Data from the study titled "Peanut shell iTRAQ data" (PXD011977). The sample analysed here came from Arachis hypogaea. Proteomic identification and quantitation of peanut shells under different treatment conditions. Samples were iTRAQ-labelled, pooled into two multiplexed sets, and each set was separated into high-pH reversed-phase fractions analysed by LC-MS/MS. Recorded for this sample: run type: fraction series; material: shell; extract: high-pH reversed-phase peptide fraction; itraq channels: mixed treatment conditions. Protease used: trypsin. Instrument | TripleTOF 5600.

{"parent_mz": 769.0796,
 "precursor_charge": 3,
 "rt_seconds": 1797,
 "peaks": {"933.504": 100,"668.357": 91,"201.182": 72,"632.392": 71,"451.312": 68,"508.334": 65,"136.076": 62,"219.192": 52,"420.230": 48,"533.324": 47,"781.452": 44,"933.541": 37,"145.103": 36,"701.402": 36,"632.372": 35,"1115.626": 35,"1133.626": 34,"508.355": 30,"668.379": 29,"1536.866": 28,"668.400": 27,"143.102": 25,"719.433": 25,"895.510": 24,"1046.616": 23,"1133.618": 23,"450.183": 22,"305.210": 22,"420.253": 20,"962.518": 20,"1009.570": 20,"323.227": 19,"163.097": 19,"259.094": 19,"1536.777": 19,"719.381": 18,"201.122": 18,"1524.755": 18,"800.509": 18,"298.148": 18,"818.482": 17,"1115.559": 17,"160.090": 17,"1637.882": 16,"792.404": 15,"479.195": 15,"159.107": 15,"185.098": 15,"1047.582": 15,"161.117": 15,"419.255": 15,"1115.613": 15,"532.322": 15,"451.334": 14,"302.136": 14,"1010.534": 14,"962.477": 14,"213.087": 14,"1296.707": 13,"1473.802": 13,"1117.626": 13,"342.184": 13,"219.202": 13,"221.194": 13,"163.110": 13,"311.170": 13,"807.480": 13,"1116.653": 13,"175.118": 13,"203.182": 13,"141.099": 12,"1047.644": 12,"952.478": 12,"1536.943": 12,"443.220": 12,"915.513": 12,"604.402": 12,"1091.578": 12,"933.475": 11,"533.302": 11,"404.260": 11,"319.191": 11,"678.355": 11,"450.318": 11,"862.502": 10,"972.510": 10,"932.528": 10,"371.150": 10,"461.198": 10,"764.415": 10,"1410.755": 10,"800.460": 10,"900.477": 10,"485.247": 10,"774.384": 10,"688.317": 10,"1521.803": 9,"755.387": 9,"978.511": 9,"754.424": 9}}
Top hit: [iTRAQ8plex]-DLVSVDLSYNNLC[Carbamidomethyl]GK[iTRAQ8plex]
Match probability: 0.99
Monoisotopic mass: 2304.2245 Da | Precursor error: -3.3 ppm | Cleavages seen: 13 of 14 | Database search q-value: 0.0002 | Order not fixed by the main ion series: D1-L2
Annotated peaks:
* 451.312 = y1+
* 508.334 = y2+
* 668.379 = y3+
* 781.452 = y4+
* 895.510 = y5+
* 533.324 = b2+
* 632.392 = b3+
* 719.433 = b4+
* 818.482 = b5+
* 933.504 = b6+
* 1046.616 = b7+
* 1133.626 = b8+
* 1296.707 = b9+
* 1410.755 = b10+
* 1524.755 = b11+
* 1637.882 = b12+
* 764.415 = y4-NH3+
* 678.355 = y9-NH3++
* 701.402 = b4-H2O+
* 915.513 = b6-H2O+
* 1115.626 = b8-H2O+
* 604.402 = a3+
* 302.136 = internal SVD
* 136.076 = imm. Y
* 305.210 = cleaved tag